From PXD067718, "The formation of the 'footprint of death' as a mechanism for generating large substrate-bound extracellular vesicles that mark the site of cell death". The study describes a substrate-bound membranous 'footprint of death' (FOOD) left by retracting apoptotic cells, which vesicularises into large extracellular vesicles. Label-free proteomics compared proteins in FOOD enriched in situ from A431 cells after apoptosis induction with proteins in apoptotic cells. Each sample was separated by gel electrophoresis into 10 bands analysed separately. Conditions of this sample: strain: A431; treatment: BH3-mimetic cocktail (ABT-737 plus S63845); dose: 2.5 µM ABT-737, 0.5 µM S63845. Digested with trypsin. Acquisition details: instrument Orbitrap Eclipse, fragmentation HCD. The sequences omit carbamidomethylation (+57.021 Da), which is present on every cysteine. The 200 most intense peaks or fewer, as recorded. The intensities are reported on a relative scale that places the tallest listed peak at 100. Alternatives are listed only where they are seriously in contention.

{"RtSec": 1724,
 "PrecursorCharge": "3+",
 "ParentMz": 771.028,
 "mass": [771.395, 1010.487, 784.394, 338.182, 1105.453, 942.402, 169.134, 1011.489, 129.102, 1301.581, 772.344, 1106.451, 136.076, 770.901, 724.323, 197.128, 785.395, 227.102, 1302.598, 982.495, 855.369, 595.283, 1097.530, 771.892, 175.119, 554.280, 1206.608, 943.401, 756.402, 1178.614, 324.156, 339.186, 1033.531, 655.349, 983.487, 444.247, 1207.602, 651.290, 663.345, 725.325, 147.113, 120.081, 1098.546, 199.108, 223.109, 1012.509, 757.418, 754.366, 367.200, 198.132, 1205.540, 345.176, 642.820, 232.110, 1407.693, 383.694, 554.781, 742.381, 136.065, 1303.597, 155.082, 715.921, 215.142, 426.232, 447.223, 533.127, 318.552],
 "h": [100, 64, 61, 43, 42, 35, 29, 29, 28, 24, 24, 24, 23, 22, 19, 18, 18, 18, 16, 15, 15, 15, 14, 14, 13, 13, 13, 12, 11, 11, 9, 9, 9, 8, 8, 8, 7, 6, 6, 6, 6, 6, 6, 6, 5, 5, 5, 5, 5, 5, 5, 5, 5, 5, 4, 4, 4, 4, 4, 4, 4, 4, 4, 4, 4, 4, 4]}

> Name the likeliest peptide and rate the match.
* RGPVSGTEPEPVYSMEAADYR (99%)

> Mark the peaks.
[(136.076, "imm Y"), (155.082, "int. GP"), (169.134, "int. PV-CO"), (175.119, "y1"), (197.128, "int. PV"), (198.132, "int. PV M+1"), (199.108, "int. EP-CO"), (227.102, "int. EP"), (324.156, "int. PEP"), (338.182, "y2"), (339.186, "y2 M+1"), (345.176, "int. VSGT"), (383.694, "b8-H2O²⁺"), (447.223, "int. PVYS"), (554.280, "b11²⁺"), (554.781, "b11²⁺ M+1"), (595.283, "y5"), (651.290, "y11²⁺"), (655.349, "b7"), (724.323, "y6"), (725.325, "y6 M+1"), (756.402, "a8"), (784.394, "b8"), (785.395, "b8 M+1"), (855.369, "y7"), (942.402, "y8"), (943.401, "y8 M+1"), (982.495, "a10"), (1010.487, "b10"), (1011.489, "b10 M+1"), (1105.453, "y9"), (1106.451, "y9 M+1"), (1178.614, "a12"), (1206.608, "b12"), (1207.602, "b12 M+1"), (1301.581, "y11")]

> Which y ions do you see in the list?
y1, y2, y5, y6, y7, y8, y9 and y11.

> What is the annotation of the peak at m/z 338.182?
The ion at m/z 338.182 is y2, corresponding to the last 2 residues (YR), charge 1+.